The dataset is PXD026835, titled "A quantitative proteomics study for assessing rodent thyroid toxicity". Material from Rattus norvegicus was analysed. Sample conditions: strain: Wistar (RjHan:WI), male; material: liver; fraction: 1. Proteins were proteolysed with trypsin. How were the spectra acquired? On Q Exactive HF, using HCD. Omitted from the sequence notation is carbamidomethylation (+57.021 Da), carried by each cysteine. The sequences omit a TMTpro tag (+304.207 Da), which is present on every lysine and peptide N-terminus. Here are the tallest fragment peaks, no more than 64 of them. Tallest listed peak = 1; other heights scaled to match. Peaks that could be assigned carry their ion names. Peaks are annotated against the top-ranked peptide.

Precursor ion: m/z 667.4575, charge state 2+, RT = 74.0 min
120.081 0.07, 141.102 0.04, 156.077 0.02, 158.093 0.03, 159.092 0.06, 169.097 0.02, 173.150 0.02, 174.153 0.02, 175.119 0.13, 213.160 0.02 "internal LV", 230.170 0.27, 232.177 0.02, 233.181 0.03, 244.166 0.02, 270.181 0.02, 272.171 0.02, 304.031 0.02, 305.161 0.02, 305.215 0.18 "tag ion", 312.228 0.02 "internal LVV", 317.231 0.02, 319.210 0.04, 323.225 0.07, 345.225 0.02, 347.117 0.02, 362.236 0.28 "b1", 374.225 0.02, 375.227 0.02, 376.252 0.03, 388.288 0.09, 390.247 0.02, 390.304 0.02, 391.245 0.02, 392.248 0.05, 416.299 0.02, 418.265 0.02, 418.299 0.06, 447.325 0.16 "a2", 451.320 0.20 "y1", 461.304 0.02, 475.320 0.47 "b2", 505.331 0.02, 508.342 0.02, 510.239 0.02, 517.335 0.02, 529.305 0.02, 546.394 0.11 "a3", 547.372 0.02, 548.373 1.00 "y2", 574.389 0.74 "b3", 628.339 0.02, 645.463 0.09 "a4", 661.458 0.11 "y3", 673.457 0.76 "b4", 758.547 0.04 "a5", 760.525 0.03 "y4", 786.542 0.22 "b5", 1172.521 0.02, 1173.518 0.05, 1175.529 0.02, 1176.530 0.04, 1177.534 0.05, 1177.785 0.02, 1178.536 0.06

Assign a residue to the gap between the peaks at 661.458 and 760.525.
A gap of 99.067 fits valine (V), residue mass 99.068.

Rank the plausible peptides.
1. GLVVIPK (0.99)

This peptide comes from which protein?
Aldo-keto reductase family 1 member D1 (Akr1d1, P31210), residues 267 to 273.

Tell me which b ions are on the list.
b1, b2, b3, b4 and b5.